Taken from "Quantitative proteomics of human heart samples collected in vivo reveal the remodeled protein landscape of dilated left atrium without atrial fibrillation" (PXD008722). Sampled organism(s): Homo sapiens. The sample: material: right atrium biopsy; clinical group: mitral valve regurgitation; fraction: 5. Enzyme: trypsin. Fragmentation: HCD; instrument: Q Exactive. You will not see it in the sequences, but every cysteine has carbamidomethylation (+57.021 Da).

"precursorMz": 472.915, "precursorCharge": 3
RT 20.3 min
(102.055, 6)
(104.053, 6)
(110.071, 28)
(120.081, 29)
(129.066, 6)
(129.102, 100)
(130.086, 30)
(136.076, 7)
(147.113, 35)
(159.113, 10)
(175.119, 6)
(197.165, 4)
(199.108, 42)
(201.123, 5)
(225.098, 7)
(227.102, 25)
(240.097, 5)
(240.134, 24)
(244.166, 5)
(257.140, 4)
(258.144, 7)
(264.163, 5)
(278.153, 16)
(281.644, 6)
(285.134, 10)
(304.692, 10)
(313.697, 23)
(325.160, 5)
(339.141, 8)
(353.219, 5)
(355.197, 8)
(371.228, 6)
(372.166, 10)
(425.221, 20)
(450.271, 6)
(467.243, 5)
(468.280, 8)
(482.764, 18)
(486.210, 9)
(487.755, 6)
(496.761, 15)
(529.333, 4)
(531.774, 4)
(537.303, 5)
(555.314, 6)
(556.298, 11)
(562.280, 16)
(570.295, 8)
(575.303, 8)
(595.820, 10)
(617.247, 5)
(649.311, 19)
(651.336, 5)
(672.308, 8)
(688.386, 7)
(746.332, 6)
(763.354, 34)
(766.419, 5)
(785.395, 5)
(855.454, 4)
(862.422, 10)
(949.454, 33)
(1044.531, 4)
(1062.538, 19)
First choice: PEKLSVNSHFMK 0.99
PTMs: none | Monoisotopic mass: 1415.7231 Da | Bonds covered: 10 of 11 | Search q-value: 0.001 | Protein match: Acyl carrier protein, mitochondrial (NDUFAB1, O14561) | Position in protein: 95-106 | Residues the ladder does not order: P1-E2
Matched peaks: 147.11 y1+, 278.15 y2+, 425.22 y3+, 562.28 y4+, 281.64 y4++, 649.31 y5+, 325.16 y5++, 763.35 y6+, 862.42 y7+, 949.45 y8+, 1062.54 y9+, 531.77 y9++, 595.82 y10++, 227.10 b2+, 355.20 b3+, 468.28 b4+, 555.31 b5+, 855.45 b8+, 496.76 b9++, 570.30 b10++, 129.10 y1-H2O+, 130.09 y1-NH3+, 746.33 y6-NH3+, 1044.53 y9-H2O+, 651.34 y11-H2O++, 450.27 b4-H2O+, 537.30 b5-H2O+, 487.76 b9-H2O++, 199.11 a2+, 467.24 parent-NH3+++, 201.12 int. LS, 225.10 int. SH, 240.13 int. EK-H2O, 257.14 int. HF-CO, 258.14 int. EK, 285.13 int. HF, 339.14 int. NSH, 353.22 int. EKL-H2O, 371.23 int. EKL, 372.17 int. SHF, 486.21 int. NSHF, 102.06 imm(E), 104.05 imm(M), 110.07 imm(H), 120.08 imm(F)